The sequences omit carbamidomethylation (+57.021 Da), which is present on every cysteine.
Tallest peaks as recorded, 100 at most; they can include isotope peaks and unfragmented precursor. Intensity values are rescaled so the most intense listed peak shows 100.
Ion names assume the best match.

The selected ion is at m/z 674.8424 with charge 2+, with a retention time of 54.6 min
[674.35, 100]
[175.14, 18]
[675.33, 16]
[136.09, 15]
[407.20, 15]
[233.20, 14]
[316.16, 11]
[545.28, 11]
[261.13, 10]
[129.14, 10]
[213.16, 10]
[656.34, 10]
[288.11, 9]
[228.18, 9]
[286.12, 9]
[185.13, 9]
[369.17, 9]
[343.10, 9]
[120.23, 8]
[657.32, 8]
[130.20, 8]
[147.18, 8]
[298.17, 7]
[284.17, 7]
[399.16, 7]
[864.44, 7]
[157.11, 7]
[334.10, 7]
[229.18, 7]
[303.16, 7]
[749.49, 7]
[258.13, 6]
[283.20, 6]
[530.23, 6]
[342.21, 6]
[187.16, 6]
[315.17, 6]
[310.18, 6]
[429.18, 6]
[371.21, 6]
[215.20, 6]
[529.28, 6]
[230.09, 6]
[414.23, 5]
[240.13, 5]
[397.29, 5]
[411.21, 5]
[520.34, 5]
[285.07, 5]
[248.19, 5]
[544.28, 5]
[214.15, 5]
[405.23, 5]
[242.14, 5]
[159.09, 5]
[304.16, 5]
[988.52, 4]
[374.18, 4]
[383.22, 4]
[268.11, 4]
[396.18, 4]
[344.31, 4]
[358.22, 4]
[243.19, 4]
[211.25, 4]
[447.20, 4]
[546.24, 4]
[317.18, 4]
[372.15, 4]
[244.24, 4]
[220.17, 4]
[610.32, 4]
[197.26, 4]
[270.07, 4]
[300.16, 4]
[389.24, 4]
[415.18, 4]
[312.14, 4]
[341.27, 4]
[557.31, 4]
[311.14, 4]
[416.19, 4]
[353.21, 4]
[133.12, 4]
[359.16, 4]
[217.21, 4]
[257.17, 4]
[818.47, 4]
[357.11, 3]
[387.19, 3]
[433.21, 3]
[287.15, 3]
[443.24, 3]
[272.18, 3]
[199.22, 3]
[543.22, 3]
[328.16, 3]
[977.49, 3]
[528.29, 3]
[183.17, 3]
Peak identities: [(147.18, "y1 +K"), (310.18, "y2 +Y"), (407.20, "y3 +P"), (520.34, "y4 +L"), (213.16, "b2 +PD"), (284.17, "b3 +A"), (399.16, "b4 +D"), (129.14, "y1-H2O"), (389.24, "y3-H2O"), (185.13, "a2"), (136.09, "imm(Y)")]
Candidates:
1. PDADGPLYLPYK, fairly high
PTMs: none
Formula: C64H93N13O19
Calculated monoisotopic mass: 1347.6711 Da
Precursor mass error: -0.6 ppm
Matched intensity: 14%
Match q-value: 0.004
Protein: Ribosome-binding protein 1 (RRBP1, Q9P2E9)
Position in protein: 640-651
Measured neutral mass: 1347.670 Da
Order taken from the database: P1-D2, G5-Y8

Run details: Organism(s): Homo sapiens. Recorded for this sample: run type: fraction series; strain: HCCLM3; material: cultured cells; health: hepatocellular carcinoma; medium: DMEM with 10% fetal bovine serum; extract: whole-cell lysate tryptic peptides, high-pH reversed-phase fractionated; fraction: 3. enzyme=trypsin. Spectra from Q Exactive HF, fragmentation method HCD. Fragment tolerance: 0.5 m/z.